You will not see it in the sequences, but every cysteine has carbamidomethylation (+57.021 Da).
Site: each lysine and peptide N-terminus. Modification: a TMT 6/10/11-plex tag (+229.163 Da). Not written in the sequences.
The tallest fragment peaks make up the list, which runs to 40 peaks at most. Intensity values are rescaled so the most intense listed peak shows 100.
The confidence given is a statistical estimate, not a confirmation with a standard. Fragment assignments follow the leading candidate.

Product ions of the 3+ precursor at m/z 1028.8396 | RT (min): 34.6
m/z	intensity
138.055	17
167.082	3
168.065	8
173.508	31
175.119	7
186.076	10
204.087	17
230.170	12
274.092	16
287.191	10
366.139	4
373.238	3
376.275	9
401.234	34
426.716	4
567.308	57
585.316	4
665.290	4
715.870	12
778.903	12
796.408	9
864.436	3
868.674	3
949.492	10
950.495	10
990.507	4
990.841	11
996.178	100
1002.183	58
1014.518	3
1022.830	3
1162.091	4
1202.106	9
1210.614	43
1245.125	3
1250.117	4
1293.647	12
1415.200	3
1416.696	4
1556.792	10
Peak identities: 175.119 = y1 +R; 796.408 = y10; 1556.792 = y17; 778.903 = y17 2+; 949.492 = y20 2+ +GQR; 1162.091 = y25 2+; 1210.614 = y26 2+ +P; 287.191 = b1 +G; 401.234 = b2 +N; 665.290 = b4 +PS[+79.9663]; 1202.106 = y26-NH3 2+; 1245.125 = y27-H3PO4 2+; 1293.647 = y28-H3PO4 2+; 567.308 = b4-H3PO4; 715.870 = b13-H3PO4 2+; 373.238 = a2; 996.178 = precursor-H3PO4 3+; 1022.830 = precursor-H2O 3+; 230.170 = whole tag
Peptide: GNPS[+79.9663]PPAAGEGQRPPPPLCVPGGGGGAPAR, probability 90%
Formula: C126[13C]4H208N40[15N]O42PS | Calculated monoisotopic mass: 3083.4963 Da | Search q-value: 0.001 | Organism: Homo sapiens | Order not fixed by the main ion series: P3-S4, P6-E10, G11-R13, P14-V20, P21-A29

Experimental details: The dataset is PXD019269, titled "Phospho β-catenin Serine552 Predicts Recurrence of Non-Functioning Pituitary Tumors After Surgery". The material is from Homo sapiens. Sample conditions: material: pituitary tumour tissue; clinical group: non-functioning pituitary tumour; extract: TiO2 phosphopeptide enrichment; tmt channels: non-invasive/non-recurrent (126), invasive (127, 129), recurrent (130); fraction: bRPLC fraction 8. The digest was prepared with trypsin. How were the spectra acquired? On LTQ Orbitrap, using HCD.